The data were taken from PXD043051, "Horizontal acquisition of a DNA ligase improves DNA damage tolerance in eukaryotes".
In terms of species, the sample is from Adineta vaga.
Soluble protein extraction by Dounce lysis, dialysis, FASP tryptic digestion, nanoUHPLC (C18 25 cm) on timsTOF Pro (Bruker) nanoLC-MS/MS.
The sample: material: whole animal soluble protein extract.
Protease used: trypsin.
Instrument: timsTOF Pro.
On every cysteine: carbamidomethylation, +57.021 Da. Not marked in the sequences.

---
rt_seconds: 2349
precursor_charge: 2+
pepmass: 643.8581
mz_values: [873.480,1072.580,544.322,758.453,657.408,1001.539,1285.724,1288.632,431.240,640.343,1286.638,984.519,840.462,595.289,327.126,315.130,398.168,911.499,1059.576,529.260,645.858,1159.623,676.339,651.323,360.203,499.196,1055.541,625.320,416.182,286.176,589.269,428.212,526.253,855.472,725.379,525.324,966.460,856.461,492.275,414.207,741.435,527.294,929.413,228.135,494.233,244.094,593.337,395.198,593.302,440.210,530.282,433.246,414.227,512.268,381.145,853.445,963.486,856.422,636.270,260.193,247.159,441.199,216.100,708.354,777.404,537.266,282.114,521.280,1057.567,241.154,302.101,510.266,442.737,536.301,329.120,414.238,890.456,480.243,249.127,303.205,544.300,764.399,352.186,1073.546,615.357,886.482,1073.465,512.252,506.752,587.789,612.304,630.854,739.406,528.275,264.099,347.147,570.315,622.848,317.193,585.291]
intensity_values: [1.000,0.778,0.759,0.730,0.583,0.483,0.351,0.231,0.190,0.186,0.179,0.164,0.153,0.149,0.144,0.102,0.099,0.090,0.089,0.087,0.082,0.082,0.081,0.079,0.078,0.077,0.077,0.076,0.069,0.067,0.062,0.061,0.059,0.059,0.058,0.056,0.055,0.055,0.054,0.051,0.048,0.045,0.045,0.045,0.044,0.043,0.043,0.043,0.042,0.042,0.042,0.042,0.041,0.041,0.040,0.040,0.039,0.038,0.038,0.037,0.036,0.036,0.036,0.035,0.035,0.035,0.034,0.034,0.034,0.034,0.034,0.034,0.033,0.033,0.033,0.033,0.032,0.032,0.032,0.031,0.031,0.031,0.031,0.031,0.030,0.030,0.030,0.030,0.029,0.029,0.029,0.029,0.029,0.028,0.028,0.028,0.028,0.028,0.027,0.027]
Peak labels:
y8+	873.480
y10+	1072.580
y5+	544.322
y7+	758.453
y6+	657.408
y9+	1001.539
y4+	431.240
y9-NH3+	984.519
int(AQD)	315.130
b5+	529.260
y3+	360.203
y10-NH3+	1055.541
int(AQDT)	416.182
b3+	286.176
int(LAQD)	428.212
y8-H2O+	855.472
b7-H2O+	725.379
y9-H2O++	492.275
y4-NH3+	414.207
y7-NH3+	741.435
y5-NH3+	527.294
int(QD)	244.094
y11++	593.337
int(QD-CO)	216.100
b4+	414.238
b6-H2O+	612.304
y10-NH3++	528.275
Leading candidate: TLAQDTIIANAR
Match confidence: secure
Next best: none
Chemical formula: C54H95N17O19 | Calculated mass: 1285.6990 Da | Bonds covered: 9 of 11 | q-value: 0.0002